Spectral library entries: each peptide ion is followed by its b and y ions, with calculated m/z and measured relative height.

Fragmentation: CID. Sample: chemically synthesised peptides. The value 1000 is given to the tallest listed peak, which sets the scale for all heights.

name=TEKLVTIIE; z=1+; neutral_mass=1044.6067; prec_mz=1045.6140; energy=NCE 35
472.277 <50> = b4,
571.345 <210> = b5,
672.393 <140> = b6,
687.429 <20> = y6,
785.477 <1000> = b7,
815.524 <70> = y7,
898.561 <900> = b8

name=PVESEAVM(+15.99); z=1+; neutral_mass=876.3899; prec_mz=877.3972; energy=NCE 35
265.122 <10> = y2,
326.171 <200> = b3,
413.203 <70> = b4,
542.246 <180> = b5,
552.233 <60> = y5,
613.283 <760> = b6,
681.276 <40> = y6,
712.351 <1000> = b7

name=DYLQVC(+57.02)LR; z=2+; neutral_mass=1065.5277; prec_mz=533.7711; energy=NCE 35
175.119 <111> = y1,
279.098 <611> = b2,
288.203 <111> = y2,
338.184 <14> = y5++,
392.182 <556> = b3,
394.726 <514> = y6++,
448.234 <792> = y3,
476.258 <69> = y7++,
520.240 <375> = b4,
547.302 <931> = y4,
619.309 <500> = b5,
675.361 <1000> = y5,
779.339 <83> = b6,
788.445 <722> = y6,
892.423 <278> = b7

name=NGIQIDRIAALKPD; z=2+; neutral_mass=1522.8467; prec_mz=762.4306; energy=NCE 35
231.098 <80> = y2,
285.156 <50> = b3,
359.193 <130> = y3,
413.214 <10> = b4,
472.277 <20> = y4,
491.277 <50> = b9++,
526.298 <90> = b5,
543.314 <40> = y5,
583.338 <60> = b11++,
614.351 <30> = y6,
620.356 <20> = y11++,
641.325 <40> = b6,
647.385 <50> = b12++,
676.898 <30> = y12++,
695.912 <170> = b13++,
705.409 <220> = y13++,
727.435 <30> = y7,
797.426 <30> = b7,
883.536 <90> = y8,
910.510 <70> = b8,
981.548 <180> = b9,
998.563 <30> = y9,
1052.585 <310> = b10,
1111.647 <20> = y10,
1165.669 <1000> = b11,
1239.706 <30> = y11,
1293.764 <330> = b12

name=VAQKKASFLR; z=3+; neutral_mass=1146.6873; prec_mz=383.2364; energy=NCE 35
171.113 <170> = b2,
175.119 <60> = y1,
261.655 <10> = y4++,
278.184 <30> = b5++,
288.203 <90> = y2,
297.174 <50> = y5++,
299.171 <50> = b3,
313.703 <90> = b6++,
357.219 <60> = b7++,
361.221 <230> = y6++,
425.269 <120> = y7++,
427.266 <20> = b4,
430.753 <20> = b8++,
435.271 <120> = y3,
487.295 <30> = b9++,
489.298 <490> = y8++,
522.303 <140> = y4,
524.817 <1000> = y9++,
555.361 <40> = b5,
593.341 <120> = y5,
626.398 <20> = b6,
721.436 <60> = y6,
849.531 <10> = y7

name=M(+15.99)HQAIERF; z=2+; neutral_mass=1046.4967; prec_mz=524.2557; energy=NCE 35
166.086 <20> = y1,
285.102 <590> = b2,
322.187 <180> = y2,
413.160 <280> = b3,
441.716 <610> = b7++,
451.230 <680> = y3,
484.197 <680> = b4,
564.314 <260> = y4,
597.281 <160> = b5,
635.351 <740> = y5,
726.324 <100> = b6,
763.410 <1000> = y6,
900.469 <50> = y7

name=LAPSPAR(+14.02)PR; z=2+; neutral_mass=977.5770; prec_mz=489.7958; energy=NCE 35
175.119 <10> = y1,
185.128 <40> = b2,
272.172 <50> = y2,
305.693 <100> = y5++,
349.209 <20> = y6++,
354.214 <40> = b7++,
397.735 <1000> = y7++,
433.254 <140> = y8++,
442.288 <10> = y3,
466.266 <20> = b5,
610.378 <70> = y5,
697.410 <30> = y6,
707.420 <20> = b7,
794.463 <50> = y7

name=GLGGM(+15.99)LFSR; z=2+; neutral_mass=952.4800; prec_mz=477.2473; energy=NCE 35
171.113 <140> = b2,
175.119 <30> = y1,
228.134 <30> = b3,
262.151 <210> = y2,
285.156 <20> = b4,
335.173 <50> = y5++,
363.684 <20> = y6++,
392.195 <440> = y7++,
409.219 <230> = y3,
432.191 <60> = b5,
448.737 <60> = y8++,
522.303 <210> = y4,
545.275 <90> = b6,
669.339 <70> = y5,
692.344 <100> = b7,
726.360 <110> = y6,
779.376 <30> = b8,
783.382 <1000> = y7